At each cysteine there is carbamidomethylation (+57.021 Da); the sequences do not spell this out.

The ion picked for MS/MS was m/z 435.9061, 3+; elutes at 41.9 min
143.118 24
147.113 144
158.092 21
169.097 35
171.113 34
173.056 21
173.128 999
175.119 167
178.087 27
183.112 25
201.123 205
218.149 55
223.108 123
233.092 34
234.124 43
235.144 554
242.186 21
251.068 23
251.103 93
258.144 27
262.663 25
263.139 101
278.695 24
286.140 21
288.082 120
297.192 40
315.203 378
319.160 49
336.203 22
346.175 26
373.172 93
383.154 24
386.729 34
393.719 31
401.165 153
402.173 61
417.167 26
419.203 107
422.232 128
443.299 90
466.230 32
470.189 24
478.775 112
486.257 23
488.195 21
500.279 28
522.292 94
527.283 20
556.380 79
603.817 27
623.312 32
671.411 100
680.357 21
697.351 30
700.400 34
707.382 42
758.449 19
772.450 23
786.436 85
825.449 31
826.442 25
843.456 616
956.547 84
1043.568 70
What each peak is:
147.113,y1
218.149,y2
315.203,y3
443.299,y4
556.380,y5
278.695,y5++
671.411,y6
336.203,y6++
786.436,y7
393.719,y7++
843.456,y8
422.232,y8++
956.547,y9
478.775,y9++
1043.568,y10
522.292,y10++
603.817,y11++
263.139,b2
201.123,y2-NH3
297.192,y3-H2O
825.449,y8-H2O
235.144,a2
143.118,internal LG-CO
169.097,internal PA
171.113,internal LG
173.056,internal GD
223.108,internal YS-CO
233.092,internal YS-H2O
242.186,internal LK
251.103,internal YS
258.144,internal SLG
286.140,internal LGD
288.082,internal GDD
373.172,internal SLGD
401.165,internal LGDD
Proposed sequence: VYSLGDDLKPAK 99%
Chemical formula: C59H96N14O19
Theoretical neutral mass: 1304.6976 Da
Matched intensity: 66%
Cleavages seen: 11 of 11
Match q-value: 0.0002
Observed mass: 1304.696 Da

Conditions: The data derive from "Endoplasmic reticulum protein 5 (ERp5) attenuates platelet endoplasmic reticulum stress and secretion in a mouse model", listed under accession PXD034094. Sample species: Mus musculus. Conditions of this sample: genotype: wild type; material: platelet releasate; treatment: thrombin 0.5 U/ml; time: 5 min; sex: male. For digestion, trypsin was used. The measurements used Q Exactive HF as the mass spectrometer and HCD for fragmentation.